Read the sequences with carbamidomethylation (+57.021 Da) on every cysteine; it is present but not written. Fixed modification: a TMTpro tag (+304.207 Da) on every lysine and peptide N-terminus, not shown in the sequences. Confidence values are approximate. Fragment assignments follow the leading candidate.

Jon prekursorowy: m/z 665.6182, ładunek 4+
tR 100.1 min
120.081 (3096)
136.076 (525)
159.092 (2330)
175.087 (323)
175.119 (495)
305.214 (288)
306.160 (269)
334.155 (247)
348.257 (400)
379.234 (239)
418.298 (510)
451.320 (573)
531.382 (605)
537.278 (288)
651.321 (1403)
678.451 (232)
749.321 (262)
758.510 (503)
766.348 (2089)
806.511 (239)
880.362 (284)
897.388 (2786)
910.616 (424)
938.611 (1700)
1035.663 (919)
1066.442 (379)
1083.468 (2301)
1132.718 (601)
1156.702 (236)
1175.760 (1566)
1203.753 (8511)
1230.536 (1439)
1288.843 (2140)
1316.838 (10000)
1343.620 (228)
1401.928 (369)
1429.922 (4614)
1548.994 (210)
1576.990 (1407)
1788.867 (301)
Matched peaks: F immonium (120.081), W immonium (159.092), y1 (175.119), whole tag (305.214), FW-CO internal (306.160), FW internal (334.155), LPPA internal (379.234), y4 (537.278), y5 (651.321), y6-NH3 (749.321), y6 (766.348), y7-NH3 (880.362), y7 (897.388), a6 (910.616), b6 (938.611), b7 (1035.663), y8-NH3 (1066.442), y8 (1083.468), b8 (1132.718), a9 (1175.760), b9 (1203.753), y9 (1230.536), a10 (1288.843), b10 (1316.838), y10 (1343.620), a11 (1401.928), b11 (1429.922), a12 (1548.994), b12 (1576.990)
Possible identities: {"RPPIGLPPAIIFWMDNSFQR": "very strong"}
Formula: C119[13C]7H192N30[15N]2O29S; Calculated mass: 2658.4429 Da; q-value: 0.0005; Termini: one end was not made by the enzyme

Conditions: The biological material was derived from Rattus norvegicus. Recorded for this sample: material: hippocampus; time: aged (70 weeks old at start); tmt mix: ethanol gavage and water gavage rats; fraction: 3. Proteins were proteolysed with trypsin. Data were collected on Q Exactive HF.